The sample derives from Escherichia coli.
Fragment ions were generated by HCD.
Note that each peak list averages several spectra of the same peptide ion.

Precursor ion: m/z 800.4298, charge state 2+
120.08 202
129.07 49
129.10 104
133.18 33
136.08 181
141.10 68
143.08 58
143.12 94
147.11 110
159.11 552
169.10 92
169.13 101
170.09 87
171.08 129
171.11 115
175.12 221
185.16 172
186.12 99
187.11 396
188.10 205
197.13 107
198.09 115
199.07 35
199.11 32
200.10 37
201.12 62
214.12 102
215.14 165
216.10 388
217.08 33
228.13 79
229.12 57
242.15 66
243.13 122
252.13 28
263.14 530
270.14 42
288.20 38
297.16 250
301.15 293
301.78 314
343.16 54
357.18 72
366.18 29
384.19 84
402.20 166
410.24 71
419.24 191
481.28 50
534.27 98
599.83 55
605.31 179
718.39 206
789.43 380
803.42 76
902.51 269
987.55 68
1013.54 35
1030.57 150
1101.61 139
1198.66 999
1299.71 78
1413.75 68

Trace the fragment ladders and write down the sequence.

Precursor at m/z 800.4298 and 2+, hence neutral mass 1598.845 Da.

Take water plus a proton (19.018) as the start and read the y series from the C-terminus:
y1 175.12: +156.10 = R
y2 288.20: +113.08 = L/I
y3 419.24: +131.04 = M
y4 534.27: +115.03 = D
y5 605.31: +71.04 = A
y6 718.39: +113.08 = L/I
y7 789.43: +71.04 = A
y8 902.51: +113.08 = L/I
y9 1030.57: +128.06 = Q
y10 1101.61: +71.04 = A
y11 1198.66: +97.05 = P
y12 1299.71: +101.05 = T
y13 1413.75: +114.04 = N
From the final y ion to the full peptide (MH+): 186.10 = perhaps S + V (order unknown)

Start at 1.007 (a proton) and follow the b series from the N-terminus:
b2 187.11: +186.10 = perhaps S + V (order unknown)
b3 301.15: +114.04 = N
b4 402.20: +101.05 = T

From these steps alone: [186.10]NTPAQLALADMLR. Leu and Ile weigh the same, so both are written L.

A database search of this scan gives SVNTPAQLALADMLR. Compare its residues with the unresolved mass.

SV accounts for the 186.10 gap (calc. 186.100).
Calculated mass 1598.845 Da; observed 1598.845 Da.

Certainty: near certain, 99%
Assigned peaks: a2+ (159.11), b2-H2O+ (169.10), internal TP-CO (171.11), y1+ (175.12), internal VN-CO (186.12), b2+ (187.11), internal NT-CO (188.10), internal NT-H2O (198.09), internal TP (199.11), internal AQ (200.10), internal VN (214.12), internal NT (216.10), internal QL (242.15), internal TPA-H2O (252.13), internal TPA (270.14), y2+ (288.20), internal PAQ (297.16), b3+ (301.15), b4-H2O+ (384.19), b4+ (402.20), internal PAQL (410.24), y3+ (419.24), internal PAQLA (481.28), y4+ (534.27), y11++ (599.83), y5+ (605.31), y6+ (718.39), y7+ (789.43), y8+ (902.51), y9-NH3+ (1013.54), y9+ (1030.57), y10+ (1101.61), y11+ (1198.66), y12+ (1299.71), y13+ (1413.75)